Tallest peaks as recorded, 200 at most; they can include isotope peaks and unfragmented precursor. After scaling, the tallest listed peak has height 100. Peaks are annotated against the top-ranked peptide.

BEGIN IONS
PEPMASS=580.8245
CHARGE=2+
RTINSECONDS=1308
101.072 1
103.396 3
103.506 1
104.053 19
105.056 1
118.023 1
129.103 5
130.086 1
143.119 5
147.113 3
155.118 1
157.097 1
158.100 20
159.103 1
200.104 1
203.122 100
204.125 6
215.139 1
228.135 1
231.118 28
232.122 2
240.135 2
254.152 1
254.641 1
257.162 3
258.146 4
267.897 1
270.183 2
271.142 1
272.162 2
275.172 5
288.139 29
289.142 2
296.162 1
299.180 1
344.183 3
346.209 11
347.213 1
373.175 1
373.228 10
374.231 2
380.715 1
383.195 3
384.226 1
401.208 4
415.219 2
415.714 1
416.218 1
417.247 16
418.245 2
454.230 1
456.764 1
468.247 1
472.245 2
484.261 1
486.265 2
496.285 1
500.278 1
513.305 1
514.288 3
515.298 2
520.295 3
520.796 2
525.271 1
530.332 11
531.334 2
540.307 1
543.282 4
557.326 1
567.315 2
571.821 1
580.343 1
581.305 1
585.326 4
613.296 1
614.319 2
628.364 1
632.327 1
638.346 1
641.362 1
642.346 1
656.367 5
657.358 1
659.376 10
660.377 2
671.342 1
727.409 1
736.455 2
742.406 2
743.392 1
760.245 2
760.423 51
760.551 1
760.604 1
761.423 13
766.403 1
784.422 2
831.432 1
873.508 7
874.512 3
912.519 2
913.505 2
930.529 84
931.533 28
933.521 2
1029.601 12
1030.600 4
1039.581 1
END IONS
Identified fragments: 101.072 (imm. Q) | 104.053 (imm. M) | 105.056 (imm. M iso1) | 129.103 (y1-H2O) | 130.086 (y1-NH3) | 147.113 (y1) | 157.097 (internal VG) | 200.104 (internal AQ) | 203.122 (a2) | 204.125 (a2 iso1) | 215.139 (internal IT) | 231.118 (b2) | 232.122 (b2 iso1) | 254.152 (internal GIT-H2O) | 257.162 (y2-H2O) | 258.146 (y2-NH3) | 270.183 (internal VGI) | 271.142 (internal AAQ) | 272.162 (internal GIT) | 275.172 (y2) | 288.139 (b3) | 289.142 (b3 iso1) | 344.183 (internal ITE) | 346.209 (y3) | 347.213 (y3 iso1) | 380.715 (y7++) | 384.226 (internal IAAQ) | 401.208 (internal GITE) | 415.219 (internal TEIA) | 417.247 (y4) | 456.764 (y9-H2O++) | 484.261 (b5-H2O) | 513.305 (y5-NH3) | 515.298 (y10++) | 530.332 (y5) | 531.334 (y5 iso1) | 571.821 (prec-H2O++) | 641.362 (y6-H2O) | 642.346 (y6-NH3) | 659.376 (y6) | 660.377 (y6 iso1) | 742.406 (y7-H2O) | 743.392 (y7-NH3) | 760.423 (y7) | 761.423 (y7 iso1) | 873.508 (y8) | 874.512 (y8 iso1) | 912.519 (y9-H2O) | 913.505 (y9-NH3) | 930.529 (y9) | 931.533 (y9 iso1) | 1029.601 (y10) | 1030.600 (y10 iso1)
Possible sequences: {"MVGITEIAAQK": "99%"}
Chemical formula: C50H89N13O16S
Theoretical neutral mass: 1159.6271 Da
Bonds covered: 10 of 10
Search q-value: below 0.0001
Organism: Acididesulfobacillus acetoxydans
Neutral mass: 1159.634 Da

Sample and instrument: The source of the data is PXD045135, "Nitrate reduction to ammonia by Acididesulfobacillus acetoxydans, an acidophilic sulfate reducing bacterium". Species sampled: Acididesulfobacillus acetoxydans. Conditions of this sample: strain: DSM 29876; material: cells; medium: anoxic basal medium with glycerol and yeast extract; time: mid-exponential phase; treatment: nitrate as electron acceptor (20 mM nitrate). Digestion was done with trypsin. Peptides were fragmented with HCD and the spectra were recorded on Orbitrap Exploris 480.